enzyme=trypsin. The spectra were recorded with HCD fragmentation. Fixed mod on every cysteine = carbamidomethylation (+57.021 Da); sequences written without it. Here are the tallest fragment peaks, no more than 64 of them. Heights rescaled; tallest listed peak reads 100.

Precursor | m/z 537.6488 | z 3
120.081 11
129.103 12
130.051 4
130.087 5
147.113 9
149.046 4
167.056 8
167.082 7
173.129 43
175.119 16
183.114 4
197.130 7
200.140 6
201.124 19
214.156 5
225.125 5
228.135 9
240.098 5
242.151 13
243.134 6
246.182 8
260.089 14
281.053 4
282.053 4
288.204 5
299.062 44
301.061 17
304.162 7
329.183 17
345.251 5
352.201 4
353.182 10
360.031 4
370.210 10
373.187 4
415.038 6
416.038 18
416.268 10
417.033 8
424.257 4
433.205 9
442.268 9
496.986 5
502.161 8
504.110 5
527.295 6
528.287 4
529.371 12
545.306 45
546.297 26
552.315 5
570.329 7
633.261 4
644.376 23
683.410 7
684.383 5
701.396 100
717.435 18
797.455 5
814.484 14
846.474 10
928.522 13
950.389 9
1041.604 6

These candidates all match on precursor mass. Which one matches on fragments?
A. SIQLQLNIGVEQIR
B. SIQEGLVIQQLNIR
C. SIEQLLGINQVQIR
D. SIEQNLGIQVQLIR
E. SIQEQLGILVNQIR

A, peptide SIQLQLNIGVEQIR.

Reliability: secure
Interpreted peaks:
mz,ion
701.40,y6
545.31,y4
173.13,a2
644.38,y5
201.12,b2
329.18,b3
175.12,y1
814.48,y7
242.15,IQ internal
928.52,y8
416.27,y3
370.21,QLQ internal
228.14,LN internal
442.27,b4
683.41,b6
570.33,b5
200.14,LN-CO internal
527.30,y4-H2O
1041.60,y9
797.46,b7
214.16,IQ-CO internal
288.20,y2
552.32,b5-H2O
424.26,b4-H2O
183.11,b2-H2O